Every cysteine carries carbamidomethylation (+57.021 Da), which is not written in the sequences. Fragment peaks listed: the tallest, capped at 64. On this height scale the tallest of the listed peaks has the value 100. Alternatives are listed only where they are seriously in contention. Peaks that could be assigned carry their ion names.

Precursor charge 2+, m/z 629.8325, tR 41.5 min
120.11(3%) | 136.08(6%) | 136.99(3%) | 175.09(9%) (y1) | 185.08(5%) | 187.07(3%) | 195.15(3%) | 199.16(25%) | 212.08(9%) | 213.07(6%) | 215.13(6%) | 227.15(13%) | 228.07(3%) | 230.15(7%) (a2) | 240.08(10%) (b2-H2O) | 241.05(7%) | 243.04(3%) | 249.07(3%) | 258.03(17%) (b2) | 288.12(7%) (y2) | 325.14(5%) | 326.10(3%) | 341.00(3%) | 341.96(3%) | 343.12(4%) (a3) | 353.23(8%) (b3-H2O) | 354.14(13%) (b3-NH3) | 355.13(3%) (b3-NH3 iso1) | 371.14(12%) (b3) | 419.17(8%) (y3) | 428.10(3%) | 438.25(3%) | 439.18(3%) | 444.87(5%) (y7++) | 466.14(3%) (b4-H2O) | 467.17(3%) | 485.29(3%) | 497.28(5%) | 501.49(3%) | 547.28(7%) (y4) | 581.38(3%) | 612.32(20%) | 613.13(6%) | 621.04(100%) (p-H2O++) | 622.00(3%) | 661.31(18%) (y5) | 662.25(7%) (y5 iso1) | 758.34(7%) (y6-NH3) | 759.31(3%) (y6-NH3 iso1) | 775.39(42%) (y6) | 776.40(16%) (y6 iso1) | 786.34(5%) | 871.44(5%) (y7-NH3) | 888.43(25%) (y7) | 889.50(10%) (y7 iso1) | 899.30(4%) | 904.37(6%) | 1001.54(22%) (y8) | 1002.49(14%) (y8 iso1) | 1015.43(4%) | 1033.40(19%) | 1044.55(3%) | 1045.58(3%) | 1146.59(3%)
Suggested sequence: QELLNNQMLR
Est. probability: 99%
Mods: none
Calculated mass: 1257.6500 Da
Precursor error: +0.4 ppm
Matched intensity: 64%
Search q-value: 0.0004
Taxon: Saccharomyces cerevisiae

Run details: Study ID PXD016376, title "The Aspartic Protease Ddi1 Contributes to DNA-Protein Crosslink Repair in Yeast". The sample analysed here came from Saccharomyces cerevisiae. Experimental condition: material: chromatin fraction. The digestion used trypsin. Fragment spectra were generated by HCD and measured on Orbitrap Fusion. Expect fragment mass errors of up to 0.5 m/z.